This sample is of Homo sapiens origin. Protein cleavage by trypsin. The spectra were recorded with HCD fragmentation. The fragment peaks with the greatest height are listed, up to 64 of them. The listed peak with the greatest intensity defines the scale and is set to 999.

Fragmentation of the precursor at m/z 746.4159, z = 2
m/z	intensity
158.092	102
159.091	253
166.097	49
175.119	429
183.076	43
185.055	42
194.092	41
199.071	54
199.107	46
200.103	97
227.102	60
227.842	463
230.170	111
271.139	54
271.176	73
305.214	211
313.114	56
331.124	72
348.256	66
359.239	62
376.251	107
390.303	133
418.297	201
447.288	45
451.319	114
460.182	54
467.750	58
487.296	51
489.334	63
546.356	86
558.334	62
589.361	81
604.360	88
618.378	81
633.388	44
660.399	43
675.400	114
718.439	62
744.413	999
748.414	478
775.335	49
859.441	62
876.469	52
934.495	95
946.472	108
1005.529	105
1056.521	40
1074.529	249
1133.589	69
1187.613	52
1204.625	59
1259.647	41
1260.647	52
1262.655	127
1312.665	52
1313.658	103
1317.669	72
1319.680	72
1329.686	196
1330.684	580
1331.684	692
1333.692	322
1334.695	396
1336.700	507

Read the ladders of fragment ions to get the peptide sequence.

Given a precursor m/z of 746.4159 and a charge of 2+, the neutral mass equals 1490.817 Da.

The y series is read from the C-terminus and starts from water plus a proton (19.018):
y1 175.119: +156.101 = R
y3 359.239: +184.120 = maybe A + L/I; order not shown
y4 487.296: +128.057 = Q
y5 558.334: +71.038 = A
y6 744.413: +186.079 = W
y7 859.441: +115.028 = D
y8 946.472: +87.031 = S
y9 1074.529: +128.057 = Q
Taking the last y ion from MH+ leaves 417.30 = L/I with the terminal +304.21

Stepping through the b ions from the N-terminus, beginning from a proton (1.007):
b1 418.297: +417.290 = L/I with the terminal +304.21
b2 546.356: +128.059 = Q
b3 633.388: +87.032 = S
b4 748.414: +115.026 = D
b5 934.495: +186.081 = W
b6 1005.529: +71.034 = A
b7 1133.589: +128.060 = Q
b8 1204.625: +71.036 = A
Delta mass, final b ion to full peptide (MH+ minus water): 269.19 = maybe L/I + R; order not shown

Between the cleavages of b 1204.625 and y 175.119, by the precursor mass: 113.09 = L/I

matched_peptide = (tmtpro)-IQSDWAQALR; calculated_mass = 1490.817 Da. The steps do not tell L from I, so the letters chosen there are not shown by the ladders.

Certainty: high
Labelled peaks:
158.092: y1-NH3+
159.091: immonium W
175.119: y1+
200.103: internal AQ
271.139: internal AQA
271.176: y2-NH3+
305.214: intact tag
313.114: internal QSD-H2O
331.124: internal QSD
359.239: y3+
390.303: a1+
418.297: b1+
460.182: internal SDWA
487.296: y4+
546.356: b2+
558.334: y5+
633.388: b3+
744.413: y6+
748.414: b4+
859.441: y7+
934.495: b5+
946.472: y8+
1005.529: b6+
1056.521: y9-H2O+
1074.529: y9+
1133.589: b7+
1204.625: b8+